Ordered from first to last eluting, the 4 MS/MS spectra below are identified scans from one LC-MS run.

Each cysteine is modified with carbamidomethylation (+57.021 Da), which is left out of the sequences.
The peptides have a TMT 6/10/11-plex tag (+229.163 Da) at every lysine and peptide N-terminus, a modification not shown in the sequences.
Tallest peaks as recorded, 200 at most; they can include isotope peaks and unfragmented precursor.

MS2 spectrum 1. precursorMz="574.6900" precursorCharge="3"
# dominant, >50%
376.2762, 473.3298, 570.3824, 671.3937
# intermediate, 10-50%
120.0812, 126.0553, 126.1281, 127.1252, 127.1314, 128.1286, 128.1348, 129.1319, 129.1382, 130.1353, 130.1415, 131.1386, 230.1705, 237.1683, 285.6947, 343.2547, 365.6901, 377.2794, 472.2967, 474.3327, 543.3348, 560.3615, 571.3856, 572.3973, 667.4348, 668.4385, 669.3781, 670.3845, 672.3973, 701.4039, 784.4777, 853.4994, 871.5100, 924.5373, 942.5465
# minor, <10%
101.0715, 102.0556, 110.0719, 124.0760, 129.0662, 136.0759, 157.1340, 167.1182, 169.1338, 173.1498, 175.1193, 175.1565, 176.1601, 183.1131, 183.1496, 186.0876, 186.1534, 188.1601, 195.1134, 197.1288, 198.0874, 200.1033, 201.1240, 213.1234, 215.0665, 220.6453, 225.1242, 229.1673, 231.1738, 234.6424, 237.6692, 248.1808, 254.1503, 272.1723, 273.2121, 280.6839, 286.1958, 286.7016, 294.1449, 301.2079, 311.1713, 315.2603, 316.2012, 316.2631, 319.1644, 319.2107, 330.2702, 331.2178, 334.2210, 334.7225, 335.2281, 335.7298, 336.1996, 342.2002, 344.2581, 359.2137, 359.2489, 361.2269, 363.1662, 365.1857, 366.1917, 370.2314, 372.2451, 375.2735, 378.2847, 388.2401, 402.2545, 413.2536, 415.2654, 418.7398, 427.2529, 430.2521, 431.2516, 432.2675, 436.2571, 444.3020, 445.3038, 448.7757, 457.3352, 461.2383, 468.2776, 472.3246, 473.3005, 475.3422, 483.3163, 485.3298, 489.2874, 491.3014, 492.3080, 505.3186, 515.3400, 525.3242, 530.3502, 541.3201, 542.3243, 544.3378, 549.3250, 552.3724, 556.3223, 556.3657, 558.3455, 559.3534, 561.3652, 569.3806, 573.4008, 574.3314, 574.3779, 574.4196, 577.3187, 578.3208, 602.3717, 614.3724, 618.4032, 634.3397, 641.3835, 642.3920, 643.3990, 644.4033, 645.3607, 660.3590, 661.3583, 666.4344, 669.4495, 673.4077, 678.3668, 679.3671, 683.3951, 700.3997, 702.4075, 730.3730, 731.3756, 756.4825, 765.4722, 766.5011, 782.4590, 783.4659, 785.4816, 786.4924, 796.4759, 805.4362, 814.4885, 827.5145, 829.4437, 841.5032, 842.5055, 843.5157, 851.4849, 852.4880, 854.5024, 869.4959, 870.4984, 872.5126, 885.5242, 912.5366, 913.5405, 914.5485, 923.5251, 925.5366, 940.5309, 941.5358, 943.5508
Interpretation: AALESIAAPPPVK
Confidence: 0.90
Modifications: only the fixed ones; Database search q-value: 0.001; Observed mass: 1721.048 Da
Explained peaks: 376.2762 -> y1, 230.1705 -> tag ion, 129.1382 -> reporter, 128.1286 -> reporter, 127.1252 -> reporter, 130.1415 -> reporter, 126.1281 -> reporter, 129.1319 -> reporter, 130.1353 -> reporter, 131.1386 -> reporter, 127.1314 -> reporter, 128.1348 -> reporter, 572.3973 -> y3, 701.4039 -> b5, 377.2794 -> y1 13C, 335.2281 -> y4++, 614.3724 -> b4, 683.3951 -> b5-H2O, 286.7016 -> y3++, 475.3422 -> y2, 573.4008 -> y3 13C, 231.1738 -> tag ion 13C, 814.4885 -> b6, 301.2079 -> b1, 485.3298 -> b3, 102.0556 -> Imm-E, 372.2451 -> b2, 673.4077 -> a5, 885.5242 -> b7, 766.5011 -> y5, 273.2121 -> a1, 702.4075 -> b5 13C, 796.4759 -> b6-H2O, 786.4924 -> a6, 359.2489 -> y1-NH3, 413.2536 -> y10+++, 457.3352 -> a3, 335.7298 -> y4++ 13C, 378.2847 -> y1 13C2

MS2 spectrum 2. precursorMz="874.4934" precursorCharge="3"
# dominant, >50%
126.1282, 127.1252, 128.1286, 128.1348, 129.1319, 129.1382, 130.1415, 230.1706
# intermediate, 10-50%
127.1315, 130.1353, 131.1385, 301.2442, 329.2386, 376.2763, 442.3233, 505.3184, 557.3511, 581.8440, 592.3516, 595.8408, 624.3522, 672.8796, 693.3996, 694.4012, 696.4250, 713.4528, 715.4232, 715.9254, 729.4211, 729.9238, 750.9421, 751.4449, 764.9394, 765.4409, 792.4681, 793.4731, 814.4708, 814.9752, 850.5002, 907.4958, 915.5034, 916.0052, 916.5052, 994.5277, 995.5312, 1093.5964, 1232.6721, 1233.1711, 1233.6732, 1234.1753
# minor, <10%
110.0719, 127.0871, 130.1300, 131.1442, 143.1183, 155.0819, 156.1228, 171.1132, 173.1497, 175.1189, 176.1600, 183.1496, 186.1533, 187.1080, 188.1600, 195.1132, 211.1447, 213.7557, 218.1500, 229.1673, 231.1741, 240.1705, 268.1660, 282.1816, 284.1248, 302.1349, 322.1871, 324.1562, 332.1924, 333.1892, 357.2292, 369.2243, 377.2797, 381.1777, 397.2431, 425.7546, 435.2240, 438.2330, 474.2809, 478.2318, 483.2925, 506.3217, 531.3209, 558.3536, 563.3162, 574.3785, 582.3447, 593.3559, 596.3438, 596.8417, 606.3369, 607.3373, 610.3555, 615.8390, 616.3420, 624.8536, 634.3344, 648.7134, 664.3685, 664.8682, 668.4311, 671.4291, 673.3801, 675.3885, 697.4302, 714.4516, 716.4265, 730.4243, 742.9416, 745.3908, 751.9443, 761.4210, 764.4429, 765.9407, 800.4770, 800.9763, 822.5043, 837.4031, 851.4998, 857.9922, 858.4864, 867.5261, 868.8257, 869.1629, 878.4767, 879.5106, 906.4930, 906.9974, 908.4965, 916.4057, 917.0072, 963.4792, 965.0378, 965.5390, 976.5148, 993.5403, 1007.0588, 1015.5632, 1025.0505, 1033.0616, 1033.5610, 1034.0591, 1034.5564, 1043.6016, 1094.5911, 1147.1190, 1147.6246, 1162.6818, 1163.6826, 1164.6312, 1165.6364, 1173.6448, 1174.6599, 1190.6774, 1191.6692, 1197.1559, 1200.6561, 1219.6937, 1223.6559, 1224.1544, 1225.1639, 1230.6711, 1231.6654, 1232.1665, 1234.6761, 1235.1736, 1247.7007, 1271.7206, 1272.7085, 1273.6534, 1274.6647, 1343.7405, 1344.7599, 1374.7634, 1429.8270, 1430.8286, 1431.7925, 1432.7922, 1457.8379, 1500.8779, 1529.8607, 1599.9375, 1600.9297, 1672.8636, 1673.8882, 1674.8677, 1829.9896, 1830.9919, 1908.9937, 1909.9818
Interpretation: VLDRPGPPEGPLAVSDVTSEK
Confidence: 0.99
Modifications: only the fixed ones; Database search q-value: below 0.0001; Observed mass: 2620.458 Da
Explained peaks: 230.1706 -> tag ion, 129.1382 -> reporter, 126.1282 -> reporter, 127.1252 -> reporter, 129.1319 -> reporter, 128.1286 -> reporter, 130.1415 -> reporter, 128.1348 -> reporter, 131.1385 -> reporter, 130.1353 -> reporter, 127.1315 -> reporter, 376.2763 -> y1, 693.3996 -> y4, 915.5034 -> b16++, 557.3511 -> b3, 994.5277 -> y7, 764.9394 -> b13++, 916.0052 -> b16++ 13C, 592.3516 -> y3, 792.4681 -> y5, 729.4211 -> b12++, 765.4409 -> b13++ 13C, 329.2386 -> b1, 850.5002 -> b6-NH3, 301.2442 -> a1, 729.9238 -> b12++ 13C, 505.3184 -> y2, 672.8796 -> b11++, 995.5312 -> y7 13C, 916.5052 -> b16++ 13C2, 907.4958 -> y6, 1093.5964 -> y8, 595.8408 -> b9++, 696.4250 -> b4-NH3, 624.3522 -> b10++, 814.9752 -> b14++ 13C, 694.4012 -> y4 13C, 442.3233 -> b2, 814.4708 -> b14++, 793.4731 -> y5 13C, 713.4528 -> b4, 765.9407 -> b13++ 13C2, 1173.6448 -> b9-NH3, 596.3438 -> b9++ 13C, 851.4998 -> b6-NH3 13C, 1164.6312 -> y9, 1033.0616 -> y18++, 1190.6774 -> b9, 1033.5610 -> y18++ 13C, 730.4243 -> b12++ 13C2, 231.1741 -> tag ion 13C, 1247.7007 -> b10, 1230.6711 -> b10-NH3, 1094.5911 -> y8 13C, 1162.6818 -> a9, 474.2809 -> b7-NH3++, 615.8390 -> b10-NH3++, 558.3536 -> b3 13C, 624.8536 -> b10++ 13C, 664.3685 -> b11-NH3++, 1147.6246 -> y20++ 13C, 377.2797 -> y1 13C, 1431.7925 -> y12, 357.2292 -> b4++, 857.9922 -> b15++, 673.3801 -> b11++ 13C, 593.3559 -> y3 13C, 155.0819 -> PG internal, 381.1777 -> GPPE internal, 1830.9919 -> b16 13C, 906.4930 -> y16++, 1165.6364 -> y9 13C, 282.1816 -> PLA internal, 183.1496 -> PL-CO internal, 284.1248 -> PEG internal, 908.4965 -> y6 13C, 1829.9896 -> b16, 867.5261 -> b6, 1432.7922 -> y12 13C, 1147.1190 -> y20++, 324.1562 -> PPE internal, 506.3217 -> y2 13C, 616.3420 -> b10-NH3++ 13C, 1231.6654 -> b10-NH3 13C, 965.5390 -> b17++ 13C, 906.9974 -> y16++ 13C, 478.2318 -> PGPPE internal, 211.1447 -> PL internal, 664.8682 -> b11-NH3++ 13C, 858.4864 -> b15++ 13C, 143.1183 -> AV-CO internal, 302.1349 -> VSD internal, 1034.0591 -> y18++ 13C2, 675.3885 -> y4-H2O, 268.1660 -> GPL internal, 1374.7634 -> y11, 697.4302 -> b4-NH3 13C, 965.0378 -> b17++, 1163.6826 -> a9 13C, 187.1080 -> VS internal, 1034.5564 -> y18++ 13C3, 171.1132 -> AV internal, 127.0871 -> PG-CO internal, 531.3209 -> b8++, 596.8417 -> b9++ 13C2, 425.7546 -> b6-NH3++, 1457.8379 -> b12, 976.5148 -> y7-H2O, 1344.7599 -> b11, 130.1300 -> reporter, 131.1442 -> reporter, 714.4516 -> b4 13C, 917.0072 -> b16++ 13C3, 1015.5632 -> b18++, 397.2431 -> b5-NH3++, 195.1132 -> PP internal

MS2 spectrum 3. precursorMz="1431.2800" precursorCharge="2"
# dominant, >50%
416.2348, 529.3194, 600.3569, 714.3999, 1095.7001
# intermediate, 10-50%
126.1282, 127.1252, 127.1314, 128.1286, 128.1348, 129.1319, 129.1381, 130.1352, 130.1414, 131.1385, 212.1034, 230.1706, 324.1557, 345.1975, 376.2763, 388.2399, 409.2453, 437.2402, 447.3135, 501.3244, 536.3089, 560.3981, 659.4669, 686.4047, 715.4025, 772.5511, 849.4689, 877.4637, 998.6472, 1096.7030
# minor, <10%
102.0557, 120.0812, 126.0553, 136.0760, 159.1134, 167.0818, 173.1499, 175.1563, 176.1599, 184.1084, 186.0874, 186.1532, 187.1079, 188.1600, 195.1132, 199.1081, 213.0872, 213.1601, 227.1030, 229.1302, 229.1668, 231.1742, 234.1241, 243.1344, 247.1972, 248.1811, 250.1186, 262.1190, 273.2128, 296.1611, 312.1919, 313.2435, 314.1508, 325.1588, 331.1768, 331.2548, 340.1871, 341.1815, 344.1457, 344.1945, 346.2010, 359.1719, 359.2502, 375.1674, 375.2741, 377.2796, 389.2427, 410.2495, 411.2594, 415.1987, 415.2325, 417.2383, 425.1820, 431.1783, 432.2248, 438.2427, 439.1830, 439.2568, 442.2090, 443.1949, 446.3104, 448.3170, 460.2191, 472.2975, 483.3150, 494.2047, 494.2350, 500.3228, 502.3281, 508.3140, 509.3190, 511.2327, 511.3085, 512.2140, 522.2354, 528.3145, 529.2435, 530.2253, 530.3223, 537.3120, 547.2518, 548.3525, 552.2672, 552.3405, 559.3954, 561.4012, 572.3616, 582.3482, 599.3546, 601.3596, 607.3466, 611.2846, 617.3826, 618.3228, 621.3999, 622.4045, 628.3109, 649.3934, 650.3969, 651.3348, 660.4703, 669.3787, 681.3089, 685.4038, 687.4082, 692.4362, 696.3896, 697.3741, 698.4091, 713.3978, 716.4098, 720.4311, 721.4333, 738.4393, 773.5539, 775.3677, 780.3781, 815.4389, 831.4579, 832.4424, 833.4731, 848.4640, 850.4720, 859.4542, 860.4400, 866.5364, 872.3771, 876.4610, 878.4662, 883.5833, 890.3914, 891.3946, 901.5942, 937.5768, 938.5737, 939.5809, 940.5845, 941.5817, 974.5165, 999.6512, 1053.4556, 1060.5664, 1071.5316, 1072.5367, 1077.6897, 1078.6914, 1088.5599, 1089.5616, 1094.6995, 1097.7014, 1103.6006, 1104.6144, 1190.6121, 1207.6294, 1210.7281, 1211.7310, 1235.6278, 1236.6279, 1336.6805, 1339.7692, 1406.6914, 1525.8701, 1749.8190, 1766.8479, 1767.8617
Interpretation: DALANYPNFTSVEDPPEIVLAK
Confidence: 0.99
Modifications: only the fixed ones; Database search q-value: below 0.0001; Observed mass: 2860.545 Da
Explained peaks: 714.3999 -> b5, 1095.7001 -> y8, 529.3194 -> b3, 600.3569 -> b4, 416.2348 -> b2, 126.1282 -> reporter, 230.1706 -> tag ion, 129.1381 -> reporter, 877.4637 -> b6, 376.2763 -> y1, 127.1252 -> reporter, 345.1975 -> b1, 560.3981 -> y3, 447.3135 -> y2, 128.1286 -> reporter, 849.4689 -> a6, 129.1319 -> reporter, 130.1414 -> reporter, 128.1348 -> reporter, 1096.7030 -> y8 13C, 131.1385 -> reporter, 130.1352 -> reporter, 437.2402 -> PPEI internal, 324.1557 -> PPE internal, 501.3244 -> a3, 536.3089 -> PPEIV internal, 659.4669 -> y4, 127.1314 -> reporter, 388.2399 -> a2, 715.4025 -> b5 13C, 686.4047 -> a5, 212.1034 -> PN internal, 998.6472 -> y7, 772.5511 -> y5, 878.4662 -> b6 13C, 359.1719 -> PNF internal, 601.3596 -> b4 13C, 649.3934 -> PPEIVL internal, 530.3223 -> b3 13C, 850.4720 -> a6 13C, 340.1871 -> PEI internal, 572.3616 -> a4, 227.1030 -> PE internal, 1088.5599 -> b8, 561.4012 -> y3 13C, 417.2383 -> b2 13C, 195.1132 -> PP internal, 460.2191 -> PNFT internal, 999.6512 -> y7 13C, 901.5942 -> y6, 439.2568 -> PEIV internal, 660.4703 -> y4 13C, 448.3170 -> y2 13C, 537.3120 -> PPEIV internal 13C, 438.2427 -> PPEI internal 13C, 439.1830 -> EDPP internal, 883.5833 -> y6-H2O, 1077.6897 -> y8-H2O, 687.4082 -> a5 13C, 377.2796 -> y1 13C, 136.0760 -> Imm-Y, 502.3281 -> a3 13C, 1207.6294 -> a9, 1210.7281 -> y9, 346.2010 -> b1 13C, 1235.6278 -> b9, 697.3741 -> b5-NH3, 696.3896 -> b5-H2O, 1071.5316 -> b8-NH3, 1097.7014 -> y8 13C2, 773.5539 -> y5 13C, 120.0812 -> Imm-F, 547.2518 -> PNFTS internal, 1089.5616 -> b8 13C, 974.5165 -> b7, 650.3969 -> PPEIVL internal 13C, 859.4542 -> b6-H2O, 325.1588 -> PPE internal 13C, 389.2427 -> a2 13C, 231.1742 -> tag ion 13C, 511.3085 -> b3-H2O, 860.4400 -> b6-NH3, 1766.8479 -> b14, 1339.7692 -> y10, 213.0872 -> DP internal, 375.1674 -> NYP internal, 582.3482 -> b4-H2O, 1336.6805 -> b10, 184.1084 -> PN-CO internal, 199.1081 -> PE-CO internal, 262.1190 -> NF internal, 102.0557 -> Imm-E, 186.0874 -> AN internal, 1060.5664 -> a8, 159.1134 -> SV-CO internal, 716.4098 -> b5 13C2, 234.1241 -> NF-CO internal, 1236.6279 -> b9 13C, 1749.8190 -> b14-NH3, 187.1079 -> SV internal, 1767.8617 -> b14 13C, 1078.6914 -> y8-H2O 13C, 1525.8701 -> y12, 522.2354 -> YPNF internal, 431.1783 -> SVED internal, 359.2502 -> y1-NH3, 552.3405 -> PEIVL internal, 213.1601 -> IV internal, 344.1457 -> VED internal, 1406.6914 -> b11-NH3, 243.1344 -> EI internal, 1072.5367 -> b8-NH3 13C, 1211.7310 -> y9 13C

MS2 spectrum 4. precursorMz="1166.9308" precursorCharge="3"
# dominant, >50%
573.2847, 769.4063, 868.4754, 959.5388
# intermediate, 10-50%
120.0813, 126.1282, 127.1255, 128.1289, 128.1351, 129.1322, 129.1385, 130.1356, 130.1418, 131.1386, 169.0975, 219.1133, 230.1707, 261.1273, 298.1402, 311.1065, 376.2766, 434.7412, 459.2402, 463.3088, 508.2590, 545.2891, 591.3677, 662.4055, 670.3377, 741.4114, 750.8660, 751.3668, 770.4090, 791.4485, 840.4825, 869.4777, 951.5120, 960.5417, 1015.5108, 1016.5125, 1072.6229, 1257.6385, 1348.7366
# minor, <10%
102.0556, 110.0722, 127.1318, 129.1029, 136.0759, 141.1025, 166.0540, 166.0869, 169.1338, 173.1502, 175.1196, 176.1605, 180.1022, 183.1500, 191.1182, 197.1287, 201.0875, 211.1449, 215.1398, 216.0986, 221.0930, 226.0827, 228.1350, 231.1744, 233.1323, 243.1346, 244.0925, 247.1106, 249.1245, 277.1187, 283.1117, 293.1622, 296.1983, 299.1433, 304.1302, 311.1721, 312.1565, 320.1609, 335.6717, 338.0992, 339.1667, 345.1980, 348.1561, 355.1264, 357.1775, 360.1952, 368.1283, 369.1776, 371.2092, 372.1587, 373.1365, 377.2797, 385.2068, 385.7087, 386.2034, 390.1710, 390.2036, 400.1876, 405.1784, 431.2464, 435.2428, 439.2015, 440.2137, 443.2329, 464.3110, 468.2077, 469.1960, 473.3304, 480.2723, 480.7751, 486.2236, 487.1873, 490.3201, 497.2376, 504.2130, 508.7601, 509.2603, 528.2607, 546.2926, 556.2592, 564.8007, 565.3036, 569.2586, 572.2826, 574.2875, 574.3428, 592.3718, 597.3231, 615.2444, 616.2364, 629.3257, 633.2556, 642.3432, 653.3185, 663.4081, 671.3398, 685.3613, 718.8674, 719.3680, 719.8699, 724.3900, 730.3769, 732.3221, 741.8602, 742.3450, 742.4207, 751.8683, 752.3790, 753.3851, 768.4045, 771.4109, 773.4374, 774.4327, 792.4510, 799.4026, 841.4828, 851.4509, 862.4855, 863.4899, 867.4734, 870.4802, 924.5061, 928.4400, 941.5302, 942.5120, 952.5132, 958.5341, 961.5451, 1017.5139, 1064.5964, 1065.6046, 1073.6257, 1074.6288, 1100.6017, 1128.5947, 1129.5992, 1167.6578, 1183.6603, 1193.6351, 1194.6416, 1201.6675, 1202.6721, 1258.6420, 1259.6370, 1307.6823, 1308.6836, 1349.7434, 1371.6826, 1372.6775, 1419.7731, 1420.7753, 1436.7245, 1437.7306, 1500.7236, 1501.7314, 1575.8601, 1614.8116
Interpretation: DNNPVVM[Oxidation]LENELM[Oxidation]YGVAFELPAEAQSK
Confidence: 0.99
Modifications: oxidation on M7 and oxidation on M13; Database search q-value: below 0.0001; Observed mass: 3497.771 Da
Explained peaks: 959.5388 -> y7, 868.4754 -> b6, 769.4063 -> b5, 573.2847 -> b3, 960.5417 -> y7 13C, 230.1707 -> tag ion, 463.3088 -> y2, 130.1418 -> reporter, 662.4055 -> y4, 128.1289 -> reporter, 129.1385 -> reporter, 376.2766 -> y1, 1015.5108 -> b7, 129.1322 -> reporter, 131.1386 -> reporter, 869.4777 -> b6 13C, 127.1255 -> reporter, 591.3677 -> y3, 126.1282 -> reporter, 741.4114 -> a5, 770.4090 -> b5 13C, 128.1351 -> reporter, 1072.6229 -> y8, 670.3377 -> b4, 130.1356 -> reporter, 791.4485 -> y5, 1257.6385 -> b9, 311.1065 -> M[Oxidation]Y internal, 951.5120 -> b7-CH4SO, 545.2891 -> a3, 840.4825 -> a6, 120.0813 -> Imm-F, 298.1402 -> PAE internal, 261.1273 -> M[Oxidation]L internal, 1016.5125 -> b7 13C, 1348.7366 -> y10, 219.1133 -> AF internal, 459.2402 -> b2, 169.0975 -> PA internal, 357.1775 -> LEN internal, 244.0925 -> EN internal, 368.1283 -> M[Oxidation]YG internal, 1128.5947 -> b8, 127.1318 -> reporter, 1073.6257 -> y8 13C, 574.2875 -> b3 13C, 961.5451 -> y7 13C2, 663.4081 -> y4 13C, 1419.7731 -> y11, 1258.6420 -> b9 13C, 1201.6675 -> y9, 390.1710 -> M[Oxidation]LE internal, 369.1776 -> PAEA internal, 862.4855 -> y6, 1193.6351 -> b9-CH4SO, 345.1980 -> b1, 283.1117 -> M[Oxidation]Y-CO internal, 504.2130 -> M[Oxidation]LEN internal, 464.3110 -> y2 13C, 191.1182 -> AF-CO internal, 742.4207 -> a5 13C, 1420.7753 -> y11 13C, 372.1587 -> M[Oxidation]LE-H2O internal, 1129.5992 -> b8 13C, 574.3428 -> y3-NH3, 1349.7434 -> y10 13C, 141.1025 -> PA-CO internal, 277.1187 -> FE internal, 348.1561 -> AFE internal, 247.1106 -> VM[Oxidation] internal, 1202.6721 -> y9 13C, 952.5132 -> b7-CH4SO 13C, 592.3718 -> y3 13C, 243.1346 -> LE internal, 841.4828 -> a6 13C, 136.0759 -> Imm-Y, 1500.7236 -> b11, 942.5120 -> y7-NH3, 497.2376 -> PAEAQ internal, 1064.5964 -> b8-CH4SO, 792.4510 -> y5 13C, 226.0827 -> EN-H2O internal, 339.1667 -> LEN-H2O internal, 377.2797 -> y1 13C, 870.4802 -> b6 13C2, 773.4374 -> y5-H2O, 941.5302 -> y7-H2O, 373.1365 -> ENE internal, 233.1323 -> M[Oxidation]L-CO internal, 486.2236 -> LENE internal, 197.1287 -> PV internal, 671.3398 -> b4 13C, 1436.7245 -> b11-CH4SO, 480.2723 -> y7++, 1371.6826 -> b10, 1501.7314 -> b11 13C, 443.2329 -> PVVM[Oxidation] internal, 320.1609 -> YGV internal, 771.4109 -> b5 13C2, 221.0930 -> YG internal, 851.4509 -> b6-NH3, 1017.5139 -> b7 13C2, 1307.6823 -> b10-CH4SO, 215.1398 -> LE-CO internal, 355.1264 -> ENE-H2O internal, 201.0875 -> AE internal, 228.1350 -> GVA internal, 431.2464 -> a2, 231.1744 -> tag ion 13C, 1183.6603 -> y9-H2O, 1259.6370 -> b9 13C2, 169.1338 -> PV-CO internal, 1074.6288 -> y8 13C2, 1437.7306 -> b11-CH4SO 13C, 863.4899 -> y6 13C, 102.0556 -> Imm-E, 1194.6416 -> b9-CH4SO 13C, 390.2036 -> FEL internal, 1065.6046 -> b8-CH4SO 13C, 685.3613 -> PVVM[Oxidation]LE internal, 1372.6775 -> b10 13C, 249.1245 -> FE-CO internal, 360.1952 -> VM[Oxidation]L internal, 546.2926 -> a3 13C, 556.2592 -> b3-NH3, 211.1449 -> LP internal, 1575.8601 -> y13, 183.1500 -> LP-CO internal, 480.7751 -> y7++ 13C, 642.3432 -> a4, 311.1721 -> NPV internal, 296.1983 -> PVV internal, 1308.6836 -> b10-CH4SO 13C, 216.0986 -> QS internal, 1100.6017 -> a8, 299.1433 -> PAE internal 13C

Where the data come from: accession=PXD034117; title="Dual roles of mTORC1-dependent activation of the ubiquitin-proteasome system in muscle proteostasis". Sample origin: Mus musculus. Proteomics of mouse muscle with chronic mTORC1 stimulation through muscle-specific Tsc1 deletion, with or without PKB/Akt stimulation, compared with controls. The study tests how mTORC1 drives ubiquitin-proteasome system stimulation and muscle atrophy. Conditions of this sample: material: skeletal muscle. Proteins were digested with trypsin. The instrument was Q Exactive HF.